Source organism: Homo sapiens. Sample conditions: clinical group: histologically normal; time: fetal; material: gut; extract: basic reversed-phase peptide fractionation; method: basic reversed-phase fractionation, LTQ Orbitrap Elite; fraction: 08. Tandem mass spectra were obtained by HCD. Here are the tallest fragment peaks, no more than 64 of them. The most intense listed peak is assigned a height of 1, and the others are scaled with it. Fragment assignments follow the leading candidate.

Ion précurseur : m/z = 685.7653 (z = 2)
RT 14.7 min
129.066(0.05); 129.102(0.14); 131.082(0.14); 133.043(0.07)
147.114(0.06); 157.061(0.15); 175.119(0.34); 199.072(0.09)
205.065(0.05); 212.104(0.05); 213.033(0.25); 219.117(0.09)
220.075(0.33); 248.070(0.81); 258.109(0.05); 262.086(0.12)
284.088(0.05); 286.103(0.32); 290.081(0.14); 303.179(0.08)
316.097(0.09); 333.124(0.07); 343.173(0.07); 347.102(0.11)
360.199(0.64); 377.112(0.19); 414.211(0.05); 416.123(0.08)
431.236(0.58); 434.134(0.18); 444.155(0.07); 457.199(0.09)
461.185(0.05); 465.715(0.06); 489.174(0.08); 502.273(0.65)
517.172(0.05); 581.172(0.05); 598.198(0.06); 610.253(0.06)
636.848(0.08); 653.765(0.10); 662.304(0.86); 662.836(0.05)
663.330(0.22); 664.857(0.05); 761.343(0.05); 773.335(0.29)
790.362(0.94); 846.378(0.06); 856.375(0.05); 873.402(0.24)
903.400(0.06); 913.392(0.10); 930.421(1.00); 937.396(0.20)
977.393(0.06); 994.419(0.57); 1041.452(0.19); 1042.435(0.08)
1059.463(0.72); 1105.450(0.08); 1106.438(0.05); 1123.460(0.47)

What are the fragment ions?
930.421 [y9-64]; 790.362 [y7]; 662.304 [y6]; 248.070 [b2]; 1059.463 [y10-64]; 502.273 [y5]; 360.199 [y3]; 431.236 [y4]; 994.419 [y9]; 1123.460 [y10]; 175.119 [y1]; 220.075 [a2]; 773.335 [y7-17]; 873.402 [y8-64]; 937.396 [y8]; 377.112 [b3]; 434.134 [b4]; 290.081 [int(C[Carbamidomethyl]E)]; 262.086 [int(C[Carbamidomethyl]E-28)]; 347.102 [int(C[Carbamidomethyl]EG)]; 653.765 [parent-64^2+]; 303.179 [y2]; 1105.450 [y10-18]; 416.123 [b4-18]; 343.173 [y3-17]; 133.043 [imm C(cam)]; 333.124 [int(GM[Oxidation]Q)]; 977.393 [y9-17]; 581.172 [b5]; 414.211 [y4-17]; 205.065 [int(GM[Oxidation])]; 1106.438 [y10-17]; 129.066 [int(AG)]; 517.172 [b5-64]

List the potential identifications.
SC[Carbamidomethyl]EGM[Oxidation]QC[Carbamidomethyl]AAGQR
Confidence in the match: very strong